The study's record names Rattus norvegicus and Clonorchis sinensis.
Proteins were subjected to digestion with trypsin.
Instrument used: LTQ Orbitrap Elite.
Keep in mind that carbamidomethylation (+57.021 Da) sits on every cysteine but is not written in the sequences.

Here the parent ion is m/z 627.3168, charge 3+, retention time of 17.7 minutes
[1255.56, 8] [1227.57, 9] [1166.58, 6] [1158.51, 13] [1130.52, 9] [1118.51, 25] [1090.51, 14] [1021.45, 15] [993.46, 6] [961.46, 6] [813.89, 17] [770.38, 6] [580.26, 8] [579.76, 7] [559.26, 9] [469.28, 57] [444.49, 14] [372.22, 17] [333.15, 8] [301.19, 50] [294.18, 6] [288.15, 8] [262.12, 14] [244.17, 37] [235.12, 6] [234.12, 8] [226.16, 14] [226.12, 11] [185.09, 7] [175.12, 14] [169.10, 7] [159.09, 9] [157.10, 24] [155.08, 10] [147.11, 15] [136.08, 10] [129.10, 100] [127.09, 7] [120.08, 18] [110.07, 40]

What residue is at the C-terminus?
K (lysine).

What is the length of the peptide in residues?
Residue count: 17.

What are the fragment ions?
147.11,y1
244.17,y2
301.19,y3
372.22,y4
469.28,y5
770.38,y13^2
813.89,y14^2
157.10,b2
129.10,a2
226.16,a3
127.09,int. GP-CO
155.08,int. GP
169.10,int. PA
185.09,int. PS
226.12,int. PAG
559.26,int. PSSMR
110.07,H immonium
120.08,F immonium
159.09,W immonium

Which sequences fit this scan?
GVPSSMRPFWEHPAGPK
Posterior probability: 99%